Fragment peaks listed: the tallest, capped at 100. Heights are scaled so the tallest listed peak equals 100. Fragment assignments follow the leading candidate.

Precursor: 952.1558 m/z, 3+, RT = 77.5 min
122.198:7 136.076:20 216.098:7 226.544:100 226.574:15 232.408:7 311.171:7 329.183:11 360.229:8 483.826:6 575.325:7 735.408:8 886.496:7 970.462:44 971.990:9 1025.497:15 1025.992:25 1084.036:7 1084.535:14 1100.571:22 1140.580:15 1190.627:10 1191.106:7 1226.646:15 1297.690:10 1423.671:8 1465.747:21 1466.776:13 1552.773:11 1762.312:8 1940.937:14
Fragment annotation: 970.462 = y17(2+), 1025.992 = y18-NH3(2+), 1100.571 = y10, 136.076 = immonium Y, 1025.497 = y18-H2O(2+), 1140.580 = y20(2+), 1084.535 = y19(2+) 13C, 329.183 = b3, 1423.671 = y13, 360.229 = int(FVI), 1084.036 = y19(2+), 311.171 = b3-H2O, 216.098 = int(GSA), 575.325 = b5
Likeliest peptide: LSQFVIVQPYQQEGHGSALYSAIYR
Est. probability: 90%
Modified residues: none; Chemical formula: C131H196N34O38; Calculated mass: 2853.4450 Da; Mass error: +0.2 ppm; Matched intensity: 44%; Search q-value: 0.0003; Protein match: Histone acetyltransferase type B catalytic subunit (FOMPIDRAFT_1037478, S8FAF4); Residues: 239-263; Order not shown by the fragments: L1-Q3, F4-V5, V7-Q8, P9-Q12, E13-H15, G16-R25

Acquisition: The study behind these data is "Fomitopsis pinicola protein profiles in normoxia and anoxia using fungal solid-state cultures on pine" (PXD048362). organism=Fomitopsis pinicola. Proteins were cut into peptides with trypsin. The instrument used was Orbitrap Exploris 480.